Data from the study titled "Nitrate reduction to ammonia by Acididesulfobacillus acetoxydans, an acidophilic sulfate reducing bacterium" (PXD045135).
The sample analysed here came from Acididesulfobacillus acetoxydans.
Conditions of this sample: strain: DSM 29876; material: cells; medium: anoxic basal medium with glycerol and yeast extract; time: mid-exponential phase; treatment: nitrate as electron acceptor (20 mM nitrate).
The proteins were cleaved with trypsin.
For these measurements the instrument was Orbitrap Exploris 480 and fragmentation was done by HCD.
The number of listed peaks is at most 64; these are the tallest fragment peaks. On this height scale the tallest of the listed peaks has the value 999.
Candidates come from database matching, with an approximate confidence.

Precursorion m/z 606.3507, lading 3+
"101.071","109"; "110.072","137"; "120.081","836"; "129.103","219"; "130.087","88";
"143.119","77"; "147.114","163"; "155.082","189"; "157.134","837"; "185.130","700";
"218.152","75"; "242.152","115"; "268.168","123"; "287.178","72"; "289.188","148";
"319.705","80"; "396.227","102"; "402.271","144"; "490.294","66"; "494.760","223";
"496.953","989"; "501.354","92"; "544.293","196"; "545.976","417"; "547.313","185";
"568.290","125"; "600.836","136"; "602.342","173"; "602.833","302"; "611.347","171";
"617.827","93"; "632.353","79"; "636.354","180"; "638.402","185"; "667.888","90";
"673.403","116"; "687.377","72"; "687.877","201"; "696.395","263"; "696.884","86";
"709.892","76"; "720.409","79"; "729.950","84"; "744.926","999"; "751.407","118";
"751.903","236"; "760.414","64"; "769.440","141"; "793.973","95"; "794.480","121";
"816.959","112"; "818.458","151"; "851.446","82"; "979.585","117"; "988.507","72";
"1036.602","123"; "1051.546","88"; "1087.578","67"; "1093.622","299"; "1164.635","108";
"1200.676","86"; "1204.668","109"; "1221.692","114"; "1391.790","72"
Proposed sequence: ALLQQVLDNGKTELFK (90%)
Elemental formula: C82H137N21O25
Calculated monoisotopic mass: 1816.0094 Da
Mass error: +11.4 ppm
Explained intensity: 34%
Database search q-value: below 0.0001
Organism: Acididesulfobacillus acetoxydans
Neutral mass: 1816.030 Da
Stretches of unproven order: A1-L2, D8-F15
Matched peaks:
"101.071","109" <immonium Q>; "110.072","137" <?>; "120.081","836" <immonium F>; "129.103","219" <y1-H2O>; "130.087","88" <y1-NH3>;
"143.119","77" <?>; "147.114","163" <y1>; "155.082","189" <?>; "157.134","837" <a2>; "185.130","700" <b2>;
"218.152","75" <?>; "242.152","115" <?>; "268.168","123" <?>; "287.178","72" <?>; "289.188","148" <?>;
"319.705","80" <?>; "396.227","102" <?>; "402.271","144" <?>; "490.294","66" <?>; "494.760","223" <?>;
"496.953","989" <?>; "501.354","92" <?>; "544.293","196" <?>; "545.976","417" <?>; "547.313","185" <?>;
"568.290","125" <?>; "600.836","136" <?>; "602.342","173" <?>; "602.833","302" <?>; "611.347","171" <?>;
"617.827","93" <?>; "632.353","79" <y11(2+)>; "636.354","180" <?>; "638.402","185" <?>; "667.888","90" <?>;
"673.403","116" <?>; "687.377","72" <y12-H2O(2+)>; "687.877","201" <y12-NH3(2+)>; "696.395","263" <?>; "696.884","86" <b13-H2O(2+)>;
"709.892","76" <?>; "720.409","79" <?>; "729.950","84" <?>; "744.926","999" <?>; "751.407","118" <y13-H2O(2+)>;
"751.903","236" <y13-NH3(2+)>; "760.414","64" <y13(2+)>; "769.440","141" <?>; "793.973","95" <?>; "794.480","121" <?>;
"816.959","112" <y14(2+)>; "818.458","151" <?>; "851.446","82" <?>; "979.585","117" <?>; "988.507","72" <?>;
"1036.602","123" <?>; "1051.546","88" <y9>; "1087.578","67" <?>; "1093.622","299" <?>; "1164.635","108" <y10>;
"1200.676","86" <?>; "1204.668","109" <?>; "1221.692","114" <?>; "1391.790","72" <?>